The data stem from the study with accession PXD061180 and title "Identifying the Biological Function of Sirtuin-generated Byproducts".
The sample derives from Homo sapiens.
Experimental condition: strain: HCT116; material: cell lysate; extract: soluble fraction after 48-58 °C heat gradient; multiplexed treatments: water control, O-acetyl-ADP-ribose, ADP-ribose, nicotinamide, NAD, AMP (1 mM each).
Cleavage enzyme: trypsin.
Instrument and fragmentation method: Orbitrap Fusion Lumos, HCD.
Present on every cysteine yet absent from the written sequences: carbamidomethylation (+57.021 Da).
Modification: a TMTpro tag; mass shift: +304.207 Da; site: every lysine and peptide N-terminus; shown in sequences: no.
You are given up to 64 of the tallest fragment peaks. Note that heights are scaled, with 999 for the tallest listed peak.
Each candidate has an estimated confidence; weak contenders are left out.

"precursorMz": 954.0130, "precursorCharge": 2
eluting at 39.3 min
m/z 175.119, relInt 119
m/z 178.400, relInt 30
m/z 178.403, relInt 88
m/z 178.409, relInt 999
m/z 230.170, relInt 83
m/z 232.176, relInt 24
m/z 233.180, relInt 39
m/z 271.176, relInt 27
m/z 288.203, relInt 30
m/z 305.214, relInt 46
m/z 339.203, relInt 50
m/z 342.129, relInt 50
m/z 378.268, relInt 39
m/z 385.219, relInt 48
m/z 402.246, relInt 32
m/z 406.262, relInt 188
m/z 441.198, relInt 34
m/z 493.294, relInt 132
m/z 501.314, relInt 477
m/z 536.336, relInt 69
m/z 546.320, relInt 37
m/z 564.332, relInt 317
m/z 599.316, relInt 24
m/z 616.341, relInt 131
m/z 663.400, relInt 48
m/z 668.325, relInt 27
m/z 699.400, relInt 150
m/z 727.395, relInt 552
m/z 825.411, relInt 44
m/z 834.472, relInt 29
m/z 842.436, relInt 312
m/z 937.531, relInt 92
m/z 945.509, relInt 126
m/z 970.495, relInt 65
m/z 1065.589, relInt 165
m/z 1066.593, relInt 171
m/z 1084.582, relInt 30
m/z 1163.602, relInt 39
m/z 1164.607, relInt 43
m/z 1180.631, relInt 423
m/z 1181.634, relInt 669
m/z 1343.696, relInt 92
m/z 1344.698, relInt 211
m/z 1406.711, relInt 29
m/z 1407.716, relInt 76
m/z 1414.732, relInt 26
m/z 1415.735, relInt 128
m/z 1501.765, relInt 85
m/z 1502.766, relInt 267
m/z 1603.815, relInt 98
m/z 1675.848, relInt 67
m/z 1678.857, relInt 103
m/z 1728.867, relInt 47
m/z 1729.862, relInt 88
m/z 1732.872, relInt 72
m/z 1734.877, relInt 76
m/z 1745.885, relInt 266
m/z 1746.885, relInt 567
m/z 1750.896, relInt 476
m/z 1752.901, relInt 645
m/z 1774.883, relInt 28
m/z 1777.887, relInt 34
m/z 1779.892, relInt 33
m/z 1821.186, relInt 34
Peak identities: 175.12 is y1 +R | 288.20 is y2 +L | 402.25 is y3 +N | 501.31 is y4 +V | 616.34 is y5 +D | 842.44 is y7 +PE | 970.50 is y8 +Q | 1180.63 is y10 +PL | 1343.70 is y11 +Y | 1414.73 is y12 +A | 1501.77 is y13 +S | 406.26 is b1 +T | 493.29 is b2 +S | 564.33 is b3 +A | 727.40 is b4 +Y | 937.53 is b6 +PL | 1065.59 is b7 +Q | 1406.71 is b10 +PED | 271.18 is y2-NH3 | 385.22 is y3-NH3 | 599.32 is y5-NH3 | 825.41 is y7-NH3 | 1163.60 is y10-NH3 | 546.32 is b3-H2O | 378.27 is a1 | 536.34 is a3 | 699.40 is a4 | 339.20 is internal-PLQ | 342.13 is internal-PED | 441.20 is internal-PEDV | 668.33 is internal-PEDVNL | 305.21 is intact tag | 1066.59 is b7 isotope | 1164.61 is y10-NH3 isotope
Top hit: TSAYPLQPEDVNLR [0.99]
Chemical formula: C78[13C]7H136N20[15N]2O27 | Monoisotopic mass: 1906.0121 Da | Explained intensity: 43% | Cleavages seen: 11 of 13 | Protein: N-acetylneuraminate-9-phosphate synthase (NANS, Q9NR45) | Organism: Homo sapiens | Residues the ladder does not order: P5-L6, P8-E9